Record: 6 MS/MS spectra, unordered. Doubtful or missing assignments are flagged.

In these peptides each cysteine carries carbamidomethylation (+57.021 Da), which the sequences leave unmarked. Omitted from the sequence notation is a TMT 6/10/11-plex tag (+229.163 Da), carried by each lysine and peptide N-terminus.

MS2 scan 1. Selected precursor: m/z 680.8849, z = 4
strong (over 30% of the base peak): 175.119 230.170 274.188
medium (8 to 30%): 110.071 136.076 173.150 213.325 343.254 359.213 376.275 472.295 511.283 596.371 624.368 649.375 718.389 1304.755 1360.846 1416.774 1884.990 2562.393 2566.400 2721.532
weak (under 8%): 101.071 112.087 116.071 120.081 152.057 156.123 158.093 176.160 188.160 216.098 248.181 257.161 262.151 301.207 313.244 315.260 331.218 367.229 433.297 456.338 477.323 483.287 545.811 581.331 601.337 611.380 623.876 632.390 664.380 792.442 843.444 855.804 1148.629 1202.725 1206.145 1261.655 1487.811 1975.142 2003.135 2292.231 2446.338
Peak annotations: [(175.119, "y1"), (274.188, "y2"), (718.389, "y6"), (1304.755, "y10"), (359.213, "b1"), (472.295, "b2"), (601.337, "b3"), (843.444, "b5"), (1416.774, "b8"), (1487.811, "b9"), (2003.135, "b12"), (158.093, "y1-NH3"), (257.161, "y2-NH3"), (331.218, "a1"), (1975.142, "a12"), (101.071, "Imm-Q"), (112.087, "Imm-R-NH3"), (120.081, "Imm-F"), (230.170, "whole tag")]
Rank 1: EIENQKTDAASKPFAEVR
Match probability: 0.99

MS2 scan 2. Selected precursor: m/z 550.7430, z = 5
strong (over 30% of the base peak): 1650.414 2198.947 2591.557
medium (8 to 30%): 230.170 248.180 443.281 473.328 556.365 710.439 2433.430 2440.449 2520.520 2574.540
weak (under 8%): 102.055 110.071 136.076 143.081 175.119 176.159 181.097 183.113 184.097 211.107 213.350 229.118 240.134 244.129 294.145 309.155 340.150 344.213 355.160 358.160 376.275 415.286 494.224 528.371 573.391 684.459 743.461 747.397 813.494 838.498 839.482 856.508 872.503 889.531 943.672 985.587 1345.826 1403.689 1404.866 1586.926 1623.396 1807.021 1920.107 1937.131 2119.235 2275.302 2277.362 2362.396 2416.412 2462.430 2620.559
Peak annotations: [(376.275, "y1"), (473.328, "y2"), (943.672, "y4"), (1345.826, "y7"), (1404.866, "b6"), (1807.021, "b9"), (1920.107, "b10"), (2277.362, "b11"), (102.055, "Imm-E"), (230.170, "whole tag")]
Rank 1: TTEKKELCELKPK
Match probability: 0.90

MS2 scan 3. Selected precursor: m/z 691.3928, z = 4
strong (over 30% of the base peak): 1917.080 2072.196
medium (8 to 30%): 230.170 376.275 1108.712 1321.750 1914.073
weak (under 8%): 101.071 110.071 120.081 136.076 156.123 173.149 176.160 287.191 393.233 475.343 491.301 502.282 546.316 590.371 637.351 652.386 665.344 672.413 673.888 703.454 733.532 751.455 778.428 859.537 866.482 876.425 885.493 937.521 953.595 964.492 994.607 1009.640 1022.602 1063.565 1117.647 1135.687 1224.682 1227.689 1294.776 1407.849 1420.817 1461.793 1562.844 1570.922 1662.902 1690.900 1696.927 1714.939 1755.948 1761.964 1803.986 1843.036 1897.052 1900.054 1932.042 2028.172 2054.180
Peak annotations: [(376.275, "y1"), (491.301, "y2"), (590.371, "y3"), (703.454, "y4"), (876.425, "b6"), (673.888, "b8++"), (1461.793, "b9"), (1562.844, "b10"), (1690.900, "b11"), (1803.986, "b12"), (1932.042, "b13"), (1662.902, "a11"), (101.071, "Imm-Q"), (230.170, "whole tag")]
Rank 1: MMVGNNLKDTQLQQIVDK
Match probability: 0.90

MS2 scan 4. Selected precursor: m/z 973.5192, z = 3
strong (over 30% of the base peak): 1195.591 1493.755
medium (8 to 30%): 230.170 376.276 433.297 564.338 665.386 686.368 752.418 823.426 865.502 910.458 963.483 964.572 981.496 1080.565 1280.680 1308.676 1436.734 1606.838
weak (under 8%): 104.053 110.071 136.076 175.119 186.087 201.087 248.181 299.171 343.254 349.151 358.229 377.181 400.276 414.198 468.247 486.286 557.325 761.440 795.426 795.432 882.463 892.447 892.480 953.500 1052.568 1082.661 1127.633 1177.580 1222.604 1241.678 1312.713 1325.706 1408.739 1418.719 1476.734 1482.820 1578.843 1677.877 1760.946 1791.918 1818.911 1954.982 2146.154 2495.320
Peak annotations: [(376.276, "y1"), (433.297, "y2"), (564.338, "y3"), (665.386, "y4"), (752.418, "y5"), (865.502, "y6"), (964.572, "y7"), (1127.633, "y8"), (1241.678, "y9"), (1312.713, "y10"), (1482.820, "y12"), (358.229, "b1"), (486.286, "b2"), (557.325, "b3"), (686.368, "b4"), (823.426, "b5"), (910.458, "b6"), (981.496, "b7"), (1080.565, "b8"), (1195.591, "b9"), (1308.676, "b10"), (1436.734, "b11"), (1493.755, "b12"), (1606.838, "b13"), (1677.877, "b14"), (1791.918, "b15"), (1954.982, "b16"), (892.447, "b6-H2O"), (963.483, "b7-H2O"), (1177.580, "b9-H2O"), (1418.719, "b11-H2O"), (1476.734, "b12-NH3"), (795.432, "a5"), (882.463, "a6"), (953.500, "a7"), (1052.568, "a8"), (1280.680, "a10"), (1408.739, "a11"), (1578.843, "a13"), (186.087, "int(QG)"), (201.087, "int(AE)"), (299.171, "int(IQG)"), (349.151, "int(ANY)"), (377.181, "int(NYV)"), (414.198, "int(DIQG)"), (104.053, "Imm-M"), (110.071, "Imm-H"), (136.076, "Imm-Y"), (230.170, "whole tag")]
Rank 1: QQAEHSAVDIQGLANYVISTMGK
Match probability: 0.99

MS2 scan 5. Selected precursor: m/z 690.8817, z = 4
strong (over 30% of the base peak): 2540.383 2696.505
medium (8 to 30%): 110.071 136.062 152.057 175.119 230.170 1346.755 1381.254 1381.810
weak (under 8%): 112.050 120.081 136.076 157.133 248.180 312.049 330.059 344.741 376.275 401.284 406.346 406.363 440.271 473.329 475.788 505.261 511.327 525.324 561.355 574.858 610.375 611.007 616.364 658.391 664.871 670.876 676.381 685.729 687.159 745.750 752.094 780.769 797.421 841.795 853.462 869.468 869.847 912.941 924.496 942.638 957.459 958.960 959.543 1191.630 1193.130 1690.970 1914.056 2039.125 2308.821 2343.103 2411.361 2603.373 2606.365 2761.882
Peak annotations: [(175.119, "y1"), (942.638, "b4"), (616.364, "b7++"), (1346.755, "b8"), (2039.125, "b12"), (780.769, "b15+++"), (658.391, "y6-CH4SO"), (1193.130, "y17-NH3++"), (664.871, "b8-H2O++"), (136.076, "Imm-Y"), (230.170, "whole tag")]
Rank 1: EKILSSDDYGKDLTSVM(ox)R
Match probability: 0.90

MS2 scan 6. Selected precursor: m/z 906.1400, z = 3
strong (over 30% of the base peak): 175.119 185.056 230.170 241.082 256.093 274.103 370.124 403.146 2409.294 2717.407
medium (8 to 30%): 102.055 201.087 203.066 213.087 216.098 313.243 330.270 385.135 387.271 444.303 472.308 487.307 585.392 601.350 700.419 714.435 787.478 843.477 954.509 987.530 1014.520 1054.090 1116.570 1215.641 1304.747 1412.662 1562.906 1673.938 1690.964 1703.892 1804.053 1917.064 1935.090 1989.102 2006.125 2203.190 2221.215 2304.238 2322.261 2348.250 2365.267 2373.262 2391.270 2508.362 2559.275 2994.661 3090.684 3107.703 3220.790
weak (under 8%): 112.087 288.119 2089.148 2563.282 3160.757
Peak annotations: [(175.119, "y1"), (387.271, "y3"), (1014.520, "y10"), (1412.662, "y14"), (1304.747, "b8"), (954.509, "y17-H2O++"), (102.055, "Imm-E"), (112.087, "Imm-R-NH3"), (230.170, "whole tag")]
Rank 1: EGMLMGVKPGEDASGPAEDLVR
Match probability: 0.60

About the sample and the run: Organism of origin: Homo sapiens. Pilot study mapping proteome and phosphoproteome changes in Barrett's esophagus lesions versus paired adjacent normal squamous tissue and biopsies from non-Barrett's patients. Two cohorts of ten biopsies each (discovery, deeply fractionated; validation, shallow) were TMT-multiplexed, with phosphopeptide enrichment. Proteins were digested with trypsin. Mass spectrometer used: Q Exactive HF-X. Multiply charged fragments may be listed at their singly charged m/z, since the data were charge-deconvoluted.